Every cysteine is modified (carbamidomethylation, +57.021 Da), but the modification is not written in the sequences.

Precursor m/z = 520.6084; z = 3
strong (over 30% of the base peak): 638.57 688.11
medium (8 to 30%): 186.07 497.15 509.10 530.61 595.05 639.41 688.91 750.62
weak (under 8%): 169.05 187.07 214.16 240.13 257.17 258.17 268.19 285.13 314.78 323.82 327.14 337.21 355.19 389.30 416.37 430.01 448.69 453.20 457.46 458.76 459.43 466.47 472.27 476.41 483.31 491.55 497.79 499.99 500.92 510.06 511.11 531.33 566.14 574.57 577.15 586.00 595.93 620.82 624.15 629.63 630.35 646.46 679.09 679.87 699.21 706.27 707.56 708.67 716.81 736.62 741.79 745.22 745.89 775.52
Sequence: ANVSEQREETLRK (0.99)
PTMs: none; Molecular formula: C63H110N22O24; Calculated monoisotopic mass: 1558.8063 Da; Mass error: -1.9 ppm; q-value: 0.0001; Precursor neutral mass: 1558.803 Da; Residues the ladder does not order: Q6-R12
Annotation: 169.05 [b2-17]; 186.07 [b2]; 268.19 [b3-17]; 285.13 [b3]; 355.19 [b4-17]; 497.15 [y12^3]; 530.61 [y8^2]; 595.05 [y9^2]; 638.57 [y10^2]; 688.11 [y11^2]; 707.56 [b12^2]

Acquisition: The sample comes from Trypanosoma brucei brucei TREU927. Conditions of this sample: strain: TREU927; material: affinity-purified mitoribosomal small subunit assembly intermediate. Protease for the digest: trypsin. What were the spectra measured on? LTQ Orbitrap Elite. Fragment tolerance: 0.5 m/z.